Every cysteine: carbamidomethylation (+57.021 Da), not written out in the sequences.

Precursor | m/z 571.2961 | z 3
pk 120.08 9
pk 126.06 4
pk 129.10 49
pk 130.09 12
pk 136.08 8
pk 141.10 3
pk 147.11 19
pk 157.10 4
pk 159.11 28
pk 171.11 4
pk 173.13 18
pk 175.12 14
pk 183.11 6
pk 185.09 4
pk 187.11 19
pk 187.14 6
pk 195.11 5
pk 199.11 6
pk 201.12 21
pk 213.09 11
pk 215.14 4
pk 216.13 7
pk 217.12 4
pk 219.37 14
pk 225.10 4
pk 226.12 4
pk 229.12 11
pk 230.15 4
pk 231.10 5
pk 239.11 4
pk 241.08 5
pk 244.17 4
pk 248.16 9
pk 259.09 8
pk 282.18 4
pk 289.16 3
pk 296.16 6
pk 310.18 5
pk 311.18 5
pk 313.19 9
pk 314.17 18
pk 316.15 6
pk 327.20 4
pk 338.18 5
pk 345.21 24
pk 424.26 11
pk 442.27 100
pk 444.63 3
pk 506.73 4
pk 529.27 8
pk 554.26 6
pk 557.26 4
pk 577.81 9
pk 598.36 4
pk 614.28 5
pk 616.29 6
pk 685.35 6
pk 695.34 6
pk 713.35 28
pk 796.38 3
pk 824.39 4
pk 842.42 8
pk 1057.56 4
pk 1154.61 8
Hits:
#1 ISVEEPSKEDGVPPTK (99%)
Formula: C74H122N18O28 | Calculated mass: 1710.8676 Da | Mass error: -0.7 ppm | Bond coverage: 8 of 15 | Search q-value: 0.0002 | Protein: rRNA 2'-O-methyltransferase fibrillarin (NOP1, P15646) | Location: 123-138 | Precursor neutral mass: 1710.866 Da
Annotated peaks:
pk 120.08 9 = ?
pk 126.06 4 = ?
pk 129.10 49 = y1-H2O+
pk 130.09 12 = y1-NH3+
pk 136.08 8 = ?
pk 141.10 3 = ?
pk 147.11 19 = y1+
pk 157.10 4 = GV internal
pk 159.11 28 = SV-CO internal
pk 171.11 4 = PT-CO internal
pk 173.13 18 = a2+
pk 175.12 14 = ?
pk 183.11 6 = b2-H2O+
pk 185.09 4 = PS internal
pk 187.11 19 = SV internal
pk 187.14 6 = ?
pk 195.11 5 = PP internal
pk 199.11 6 = PT internal
pk 201.12 21 = b2+
pk 213.09 11 = ?
pk 215.14 4 = ?
pk 216.13 7 = SK internal
pk 217.12 4 = ?
pk 219.37 14 = ?
pk 225.10 4 = ?
pk 226.12 4 = ?
pk 229.12 11 = VE internal
pk 230.15 4 = y2-H2O+
pk 231.10 5 = EE-CO internal
pk 239.11 4 = ?
pk 241.08 5 = EE-H2O internal
pk 244.17 4 = ?
pk 248.16 9 = y2+
pk 259.09 8 = EE internal
pk 282.18 4 = b3-H2O+
pk 289.16 3 = ?
pk 296.16 6 = PPT internal
pk 310.18 5 = ?
pk 311.18 5 = ?
pk 313.19 9 = PSK internal
pk 314.17 18 = ?
pk 316.15 6 = SVE internal
pk 327.20 4 = y3-H2O+
pk 338.18 5 = ?
pk 345.21 24 = y3+
pk 424.26 11 = y4-H2O+
pk 442.27 100 = y4+
pk 444.63 3 = ?
pk 506.73 4 = ?
pk 529.27 8 = ?
pk 554.26 6 = ?
pk 557.26 4 = PSKED internal
pk 577.81 9 = y11++
pk 598.36 4 = y6+
pk 614.28 5 = PSKEDG internal
pk 616.29 6 = ?
pk 685.35 6 = ?
pk 695.34 6 = ?
pk 713.35 28 = ?
pk 796.38 3 = ?
pk 824.39 4 = ?
pk 842.42 8 = ?
pk 1057.56 4 = y10+
pk 1154.61 8 = y11+

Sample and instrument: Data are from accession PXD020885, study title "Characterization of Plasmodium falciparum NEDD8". Sample organism: Saccharomyces cerevisiae. Sample conditions: strain: BY4741; material: anti-HA immunoprecipitate of cell lysate; genotype: rub1 deletion expressing HA-tagged P. falciparum NEDD8; treatment: anti-HA immunoprecipitation; medium: YPD; extract: in-gel tryptic digest. The protease used was trypsin. MS/MS on Q Exactive HF, fragmentation by HCD.